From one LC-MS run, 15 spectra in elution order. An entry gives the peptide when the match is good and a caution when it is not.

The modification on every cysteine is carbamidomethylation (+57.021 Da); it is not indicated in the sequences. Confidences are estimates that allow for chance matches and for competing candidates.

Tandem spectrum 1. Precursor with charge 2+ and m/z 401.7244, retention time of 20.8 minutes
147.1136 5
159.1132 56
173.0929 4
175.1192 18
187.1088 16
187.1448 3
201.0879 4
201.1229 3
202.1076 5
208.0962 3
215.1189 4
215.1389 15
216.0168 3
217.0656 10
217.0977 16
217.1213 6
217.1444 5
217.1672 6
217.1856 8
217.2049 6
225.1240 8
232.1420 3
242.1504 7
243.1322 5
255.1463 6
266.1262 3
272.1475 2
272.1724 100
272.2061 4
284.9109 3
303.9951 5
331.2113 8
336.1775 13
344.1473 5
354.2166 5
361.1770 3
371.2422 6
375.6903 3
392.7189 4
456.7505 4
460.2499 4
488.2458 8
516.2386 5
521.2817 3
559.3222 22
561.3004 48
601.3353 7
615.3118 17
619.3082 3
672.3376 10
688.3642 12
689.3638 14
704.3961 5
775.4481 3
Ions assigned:
175.1192	y(1)
232.1420	y(2)
331.2113	y(3)
460.2499	y(4)
561.3004	y(5)
689.3638	y(6)
242.1504	b(2)
272.1475	y(5)-H2O^2
672.3376	y(6)-NH3
336.1775	y(6)-H2O^2
225.1240	b(2)-NH3
392.7189	parent-H2O^2
Candidate sequences:
1. LQTEVGR: 98%
From protein: Vesicle-associated membrane protein-associated protein A (vapa, A0AC36K3U2)
Protein's organism: Danio rerio

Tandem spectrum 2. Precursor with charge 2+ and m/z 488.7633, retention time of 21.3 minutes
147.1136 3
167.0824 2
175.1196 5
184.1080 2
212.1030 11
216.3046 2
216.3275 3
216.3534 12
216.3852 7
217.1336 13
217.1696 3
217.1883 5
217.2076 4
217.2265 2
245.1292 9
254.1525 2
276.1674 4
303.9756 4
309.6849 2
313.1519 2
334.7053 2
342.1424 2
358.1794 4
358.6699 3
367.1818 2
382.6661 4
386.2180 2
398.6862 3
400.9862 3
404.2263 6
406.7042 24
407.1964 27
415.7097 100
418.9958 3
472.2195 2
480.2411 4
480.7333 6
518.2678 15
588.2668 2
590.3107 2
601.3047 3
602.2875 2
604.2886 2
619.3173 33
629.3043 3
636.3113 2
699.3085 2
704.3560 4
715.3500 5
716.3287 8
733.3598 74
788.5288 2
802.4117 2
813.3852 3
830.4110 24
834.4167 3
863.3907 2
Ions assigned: none
Candidate sequences: unassigned
Some peaks fit a peptide that may have been co-isolated: FPNTNQTR (2+), giving y(1) 175.1196, b(2) 245.1292, y(2) 276.1674, y(3) 404.2263, y(4) 518.2678, y(5) 619.3173, y(6) 733.3598, y(7) 830.4110

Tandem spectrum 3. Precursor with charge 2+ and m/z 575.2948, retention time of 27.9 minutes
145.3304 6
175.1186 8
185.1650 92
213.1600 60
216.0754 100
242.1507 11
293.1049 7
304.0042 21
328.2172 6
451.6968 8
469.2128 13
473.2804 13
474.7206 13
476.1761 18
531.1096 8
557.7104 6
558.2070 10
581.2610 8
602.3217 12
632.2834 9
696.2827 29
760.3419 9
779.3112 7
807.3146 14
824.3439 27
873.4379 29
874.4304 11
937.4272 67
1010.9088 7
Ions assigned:
581.2610	y(5)
696.2827	y(6)
824.3439	y(7)
937.4272	y(8)
469.2128	y(8)^2
213.1600	b(2)
632.2834	y(6)-CH4SO
760.3419	y(7)-CH4SO
807.3146	y(7)-NH3
185.1650	a(2)
242.1507	int(IQ)
Candidate sequences:
1. VIIQDM[Oxidation]ETGK: 90%
From protein: NADPH:adrenodoxin oxidoreductase, mitochondrial (fdxr, E7FB58)
Protein's organism: Danio rerio

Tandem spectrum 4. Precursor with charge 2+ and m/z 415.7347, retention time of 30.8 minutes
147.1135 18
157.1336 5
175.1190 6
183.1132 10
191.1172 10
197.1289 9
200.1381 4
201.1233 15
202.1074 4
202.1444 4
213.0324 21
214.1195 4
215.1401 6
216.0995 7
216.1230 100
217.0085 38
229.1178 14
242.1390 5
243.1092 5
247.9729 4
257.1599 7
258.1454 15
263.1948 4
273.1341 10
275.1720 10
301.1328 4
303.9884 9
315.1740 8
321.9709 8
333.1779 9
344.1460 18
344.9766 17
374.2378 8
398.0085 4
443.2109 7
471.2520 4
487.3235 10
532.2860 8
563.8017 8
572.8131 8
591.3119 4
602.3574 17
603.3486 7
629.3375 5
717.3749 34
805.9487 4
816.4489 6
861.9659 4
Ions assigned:
147.1135	y(1)
275.1720	y(2)
374.2378	y(3)
487.3235	y(4)
602.3574	y(5)
717.3749	y(6)
229.1178	b(2)
344.1460	b(3)
257.1599	y(2)-H2O
258.1454	y(2)-NH3
201.1233	a(2)
443.2109	int(DDLV)
Candidate sequences:
1. LDDLVQK: 95%
From protein: Synaptobrevin homolog YKT6 (ykt6, Q7ZUN8)
Protein's organism: Danio rerio

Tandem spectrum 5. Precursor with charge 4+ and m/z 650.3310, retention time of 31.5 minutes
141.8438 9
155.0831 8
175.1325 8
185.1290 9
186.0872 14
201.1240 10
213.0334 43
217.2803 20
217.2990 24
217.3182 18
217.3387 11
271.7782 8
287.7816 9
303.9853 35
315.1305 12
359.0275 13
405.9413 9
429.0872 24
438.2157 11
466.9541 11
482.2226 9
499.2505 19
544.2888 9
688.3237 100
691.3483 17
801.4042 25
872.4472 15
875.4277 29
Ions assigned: none
Candidate sequences: no reliable match

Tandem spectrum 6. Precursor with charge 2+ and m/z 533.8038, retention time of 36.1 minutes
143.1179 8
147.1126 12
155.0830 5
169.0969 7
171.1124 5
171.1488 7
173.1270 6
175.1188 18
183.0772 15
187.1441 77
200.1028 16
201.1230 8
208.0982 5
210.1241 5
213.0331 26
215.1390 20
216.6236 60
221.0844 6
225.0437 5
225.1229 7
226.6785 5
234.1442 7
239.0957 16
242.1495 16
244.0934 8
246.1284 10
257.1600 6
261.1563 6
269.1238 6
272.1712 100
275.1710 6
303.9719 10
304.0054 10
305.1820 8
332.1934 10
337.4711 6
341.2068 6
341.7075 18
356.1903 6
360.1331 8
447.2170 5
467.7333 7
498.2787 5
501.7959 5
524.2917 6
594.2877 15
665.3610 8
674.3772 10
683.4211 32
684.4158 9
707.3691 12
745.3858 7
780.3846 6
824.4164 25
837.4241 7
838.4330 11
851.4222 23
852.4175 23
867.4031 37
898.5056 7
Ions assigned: none
Candidate sequences: not identified

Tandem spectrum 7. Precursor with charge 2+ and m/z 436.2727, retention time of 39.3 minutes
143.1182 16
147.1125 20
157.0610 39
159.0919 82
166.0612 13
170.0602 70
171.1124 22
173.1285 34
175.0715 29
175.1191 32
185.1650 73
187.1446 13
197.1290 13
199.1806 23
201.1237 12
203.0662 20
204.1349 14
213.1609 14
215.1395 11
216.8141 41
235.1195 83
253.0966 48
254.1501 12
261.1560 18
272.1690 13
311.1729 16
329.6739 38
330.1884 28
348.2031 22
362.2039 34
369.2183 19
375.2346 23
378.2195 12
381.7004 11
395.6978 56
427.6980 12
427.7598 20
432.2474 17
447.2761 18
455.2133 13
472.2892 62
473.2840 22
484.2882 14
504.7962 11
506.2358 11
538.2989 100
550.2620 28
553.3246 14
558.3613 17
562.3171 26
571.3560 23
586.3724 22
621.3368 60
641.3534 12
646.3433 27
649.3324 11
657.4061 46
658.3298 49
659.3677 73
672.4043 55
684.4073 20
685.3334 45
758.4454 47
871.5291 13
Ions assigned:
175.1191	y(1)
473.2840	y(4)
586.3724	y(5)
657.4061	y(6)
215.1395	b(2)
197.1290	b(2)-H2O
187.1446	a(2)
427.7598	parent-NH3^2
Candidate sequences:
1. LTALQAVR: 85%
From protein: Sarcolemmal membrane-associated protein (slmapa, A0A8M2BFI3)
Protein's organism: Danio rerio
Another precursor seems to contribute: SDPHIVPSITNK (3+), giving y(1) 147.1125, b(2) 203.0662, y(2) 261.1560, y(3) 362.2039, b(5) 550.2620, y(5) 562.3171, b(6) 649.3324, y(7) 758.4454, y(8) 871.5291

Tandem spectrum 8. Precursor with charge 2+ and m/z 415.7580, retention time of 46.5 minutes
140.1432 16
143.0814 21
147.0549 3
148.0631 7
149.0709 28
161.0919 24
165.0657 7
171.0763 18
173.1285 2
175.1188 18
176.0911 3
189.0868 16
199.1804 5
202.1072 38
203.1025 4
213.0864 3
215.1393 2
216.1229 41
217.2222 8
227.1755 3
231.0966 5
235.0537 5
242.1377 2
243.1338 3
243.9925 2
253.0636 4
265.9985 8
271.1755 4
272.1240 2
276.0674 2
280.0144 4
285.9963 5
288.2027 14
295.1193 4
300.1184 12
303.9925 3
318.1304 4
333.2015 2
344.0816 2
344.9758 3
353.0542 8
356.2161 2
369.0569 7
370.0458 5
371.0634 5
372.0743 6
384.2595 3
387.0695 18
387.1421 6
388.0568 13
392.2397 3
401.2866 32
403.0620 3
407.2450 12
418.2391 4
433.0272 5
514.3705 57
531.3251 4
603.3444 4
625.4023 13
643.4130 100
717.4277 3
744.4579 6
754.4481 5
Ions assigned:
175.1188	y(1)
418.2391	y(4)
531.3251	y(5)
717.4277	y(7)
173.1285	a(2)
407.2450	parent-NH3^2
Candidate sequences:
1. LSVIGSVR: 30%
2. ISQTLLR: 25%
3. TQSLILR: 15%

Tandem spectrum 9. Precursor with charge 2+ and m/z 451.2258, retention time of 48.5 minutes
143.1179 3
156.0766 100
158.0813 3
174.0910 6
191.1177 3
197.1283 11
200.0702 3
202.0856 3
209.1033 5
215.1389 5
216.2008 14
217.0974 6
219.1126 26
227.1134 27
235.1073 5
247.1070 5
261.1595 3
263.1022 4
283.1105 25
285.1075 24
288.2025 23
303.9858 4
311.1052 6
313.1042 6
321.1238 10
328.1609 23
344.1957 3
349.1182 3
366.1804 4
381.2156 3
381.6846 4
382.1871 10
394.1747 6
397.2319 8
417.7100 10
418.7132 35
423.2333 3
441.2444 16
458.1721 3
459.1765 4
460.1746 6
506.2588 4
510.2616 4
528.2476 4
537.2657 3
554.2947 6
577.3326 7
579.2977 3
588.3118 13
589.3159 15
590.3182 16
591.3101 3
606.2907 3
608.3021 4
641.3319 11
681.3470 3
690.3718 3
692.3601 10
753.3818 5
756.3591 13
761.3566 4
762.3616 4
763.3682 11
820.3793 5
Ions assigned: none
Candidate sequences: unknown

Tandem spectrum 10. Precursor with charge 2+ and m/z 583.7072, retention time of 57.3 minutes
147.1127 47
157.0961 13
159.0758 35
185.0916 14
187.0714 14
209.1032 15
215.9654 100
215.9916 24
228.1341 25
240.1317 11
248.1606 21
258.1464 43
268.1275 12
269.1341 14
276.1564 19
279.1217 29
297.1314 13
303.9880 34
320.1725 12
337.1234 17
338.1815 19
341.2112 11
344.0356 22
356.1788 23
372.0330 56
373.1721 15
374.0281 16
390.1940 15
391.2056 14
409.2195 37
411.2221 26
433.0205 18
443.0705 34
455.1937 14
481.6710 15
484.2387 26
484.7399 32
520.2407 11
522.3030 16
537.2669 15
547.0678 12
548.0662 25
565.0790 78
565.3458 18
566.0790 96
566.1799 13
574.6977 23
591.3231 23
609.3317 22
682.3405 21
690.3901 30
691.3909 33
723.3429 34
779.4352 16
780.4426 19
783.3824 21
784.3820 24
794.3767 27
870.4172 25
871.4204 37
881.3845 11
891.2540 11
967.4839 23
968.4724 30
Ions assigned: none
Candidate sequences: none found
Some peaks fit a peptide that may have been co-isolated: SIHALSVAPSTVGDYTK (3+), giving y(1) 147.1127, y(2) 248.1606, b(3) 338.1815, b(4) 409.2195, y(3) 411.2221, b(5) 522.3030, b(6) 609.3317, y(6) 682.3405, y(8) 870.4172

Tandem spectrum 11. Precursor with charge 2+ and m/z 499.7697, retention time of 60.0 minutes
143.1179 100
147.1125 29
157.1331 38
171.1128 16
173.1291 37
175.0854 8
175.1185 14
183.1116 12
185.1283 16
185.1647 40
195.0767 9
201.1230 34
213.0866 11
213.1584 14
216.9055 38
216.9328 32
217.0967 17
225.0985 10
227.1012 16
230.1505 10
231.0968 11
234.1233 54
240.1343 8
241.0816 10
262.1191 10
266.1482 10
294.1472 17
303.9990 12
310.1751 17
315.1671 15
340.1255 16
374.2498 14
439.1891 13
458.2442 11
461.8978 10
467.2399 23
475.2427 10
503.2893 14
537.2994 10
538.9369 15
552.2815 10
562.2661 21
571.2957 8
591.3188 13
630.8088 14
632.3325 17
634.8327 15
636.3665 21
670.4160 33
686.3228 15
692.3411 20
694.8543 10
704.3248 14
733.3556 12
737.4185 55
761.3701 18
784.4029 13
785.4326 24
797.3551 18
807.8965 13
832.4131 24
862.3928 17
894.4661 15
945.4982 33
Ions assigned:
147.1125	y(1)
310.1751	y(2)
537.2994	y(4)
636.3665	y(5)
737.4185	y(6)
262.1191	b(2)
234.1233	a(2)
Candidate sequences:
1. NFTVNLYK: 75%
2. NFSLNLYK: 5%

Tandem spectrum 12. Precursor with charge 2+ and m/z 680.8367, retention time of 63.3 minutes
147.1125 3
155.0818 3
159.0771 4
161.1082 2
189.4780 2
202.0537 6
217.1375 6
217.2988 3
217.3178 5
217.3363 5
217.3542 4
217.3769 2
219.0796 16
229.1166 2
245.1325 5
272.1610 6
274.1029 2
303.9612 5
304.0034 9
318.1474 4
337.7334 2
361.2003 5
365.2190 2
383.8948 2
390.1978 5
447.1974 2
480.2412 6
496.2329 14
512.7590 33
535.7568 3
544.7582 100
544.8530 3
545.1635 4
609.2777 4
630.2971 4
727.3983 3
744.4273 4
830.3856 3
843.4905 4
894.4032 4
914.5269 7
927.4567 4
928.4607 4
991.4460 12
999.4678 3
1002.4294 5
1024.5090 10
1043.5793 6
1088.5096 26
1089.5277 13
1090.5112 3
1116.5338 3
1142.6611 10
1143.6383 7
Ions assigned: none
Candidate sequences: no confident match

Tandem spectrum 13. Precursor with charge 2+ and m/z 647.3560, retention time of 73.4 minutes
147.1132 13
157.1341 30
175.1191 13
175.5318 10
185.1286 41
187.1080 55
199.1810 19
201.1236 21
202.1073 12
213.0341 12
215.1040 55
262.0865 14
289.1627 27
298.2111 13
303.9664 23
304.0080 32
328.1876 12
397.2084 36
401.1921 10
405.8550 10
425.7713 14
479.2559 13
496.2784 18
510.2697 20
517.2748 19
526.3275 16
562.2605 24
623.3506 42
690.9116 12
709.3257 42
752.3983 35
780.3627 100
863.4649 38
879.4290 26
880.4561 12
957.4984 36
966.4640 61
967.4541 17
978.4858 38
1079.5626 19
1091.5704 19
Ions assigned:
175.1191	y(1)
510.2697	y(4)
623.3506	y(5)
752.3983	y(6)
201.1236	b(2)
Candidate sequences:
1. LSLDIEIATYR: 85%

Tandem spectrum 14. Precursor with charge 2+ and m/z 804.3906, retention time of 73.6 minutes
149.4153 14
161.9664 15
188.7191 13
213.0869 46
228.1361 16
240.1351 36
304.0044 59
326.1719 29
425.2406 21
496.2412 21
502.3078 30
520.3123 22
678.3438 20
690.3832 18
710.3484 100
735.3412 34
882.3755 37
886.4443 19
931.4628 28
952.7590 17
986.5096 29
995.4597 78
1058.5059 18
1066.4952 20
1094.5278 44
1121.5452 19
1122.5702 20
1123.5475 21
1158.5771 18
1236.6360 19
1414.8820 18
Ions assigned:
735.3412	y(6)
882.3755	y(7)
995.4597	y(8)
1094.5278	y(9)
710.3484	y(12)^2
931.4628	y(8)-CH4SO
496.2412	b(5)-H2O
326.1719	int(PDL)
425.2406	int(PDLV)
Candidate sequences:
1. TSPDLVLM[Oxidation]GEWTSR: 90%
From protein: AP-2 complex subunit alpha (ap2a1, A0AB32TP30)
Protein's organism: Danio rerio

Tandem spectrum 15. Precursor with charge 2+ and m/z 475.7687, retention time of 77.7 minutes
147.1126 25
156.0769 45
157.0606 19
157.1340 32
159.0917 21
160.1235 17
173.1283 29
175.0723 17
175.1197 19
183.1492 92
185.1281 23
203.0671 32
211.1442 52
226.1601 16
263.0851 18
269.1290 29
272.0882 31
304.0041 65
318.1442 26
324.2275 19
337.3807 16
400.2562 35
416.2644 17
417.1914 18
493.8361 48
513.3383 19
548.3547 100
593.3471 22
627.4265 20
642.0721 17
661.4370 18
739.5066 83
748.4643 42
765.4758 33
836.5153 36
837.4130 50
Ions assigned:
175.1197	y(1)
548.3547	y(4)
661.4370	y(5)
748.4643	y(6)
203.0671	b(2)
272.0882	b(3)-H2O
175.0723	a(2)
Candidate sequences:
1. SDSIFLLR: 85%
From protein: Exopolyphosphatase PRUNE1 (prune, E7F6P6)
Protein's organism: Danio rerio

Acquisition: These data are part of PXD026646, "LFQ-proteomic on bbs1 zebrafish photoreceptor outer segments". The sample was taken from Danio rerio. Study of the role of Bbs1/BBSome in zebrafish photoreceptor outer segment protein composition. Outer segments were mechanically isolated and sucrose-gradient enriched from adult (5 month) zygotic bbs1 mutants and wild-type sibling controls (4 pooled samples each) and analysed by label-free quantitative proteomics. Protease: trypsin. Spectra were recorded on Q Exactive HF using HCD fragmentation.